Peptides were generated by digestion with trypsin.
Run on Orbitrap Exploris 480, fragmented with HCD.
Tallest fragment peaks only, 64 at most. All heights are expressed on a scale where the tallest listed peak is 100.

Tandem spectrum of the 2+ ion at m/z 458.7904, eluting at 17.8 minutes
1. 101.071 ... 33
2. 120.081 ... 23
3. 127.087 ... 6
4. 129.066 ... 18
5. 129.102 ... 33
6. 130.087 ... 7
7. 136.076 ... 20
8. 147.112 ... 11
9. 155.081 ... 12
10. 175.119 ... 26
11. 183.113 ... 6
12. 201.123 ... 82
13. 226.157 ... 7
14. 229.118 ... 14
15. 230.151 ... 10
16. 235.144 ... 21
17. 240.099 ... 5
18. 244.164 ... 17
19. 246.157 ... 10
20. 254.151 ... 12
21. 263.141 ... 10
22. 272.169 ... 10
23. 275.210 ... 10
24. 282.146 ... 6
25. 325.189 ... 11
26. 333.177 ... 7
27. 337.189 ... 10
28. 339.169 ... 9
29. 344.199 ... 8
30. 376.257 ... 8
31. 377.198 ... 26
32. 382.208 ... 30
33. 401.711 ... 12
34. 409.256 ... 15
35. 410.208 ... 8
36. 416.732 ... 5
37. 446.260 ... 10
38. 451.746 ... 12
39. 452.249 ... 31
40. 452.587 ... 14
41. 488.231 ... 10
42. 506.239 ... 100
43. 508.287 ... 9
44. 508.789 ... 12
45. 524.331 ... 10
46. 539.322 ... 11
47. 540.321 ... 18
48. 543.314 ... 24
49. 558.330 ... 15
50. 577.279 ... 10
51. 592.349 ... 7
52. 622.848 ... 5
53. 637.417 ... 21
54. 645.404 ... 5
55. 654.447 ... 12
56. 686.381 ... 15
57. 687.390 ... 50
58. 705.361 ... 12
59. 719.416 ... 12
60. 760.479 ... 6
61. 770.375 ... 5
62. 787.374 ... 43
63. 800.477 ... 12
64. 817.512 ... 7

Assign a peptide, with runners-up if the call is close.
VYLLRPR
Confidence: good, 95%

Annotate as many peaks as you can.
  136.08 imm Y
  175.12 y1
  235.14 a2
  263.14 b2
  272.17 y2
  409.26 y6++
  524.33 y4-NH3
  637.42 y5-NH3
  645.40 b5
  654.45 y5
  800.48 y6-NH3
  817.51 y6

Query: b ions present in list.
b2 and b5.

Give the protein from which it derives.
Peptidase U32 (Amuc_1288, B2URM8), residues 412 to 418.

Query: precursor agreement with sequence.
The theoretical value, m/z 458.7900, yields a relative error of +0.9 ppm.

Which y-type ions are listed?
y1, y2, y5 and y6.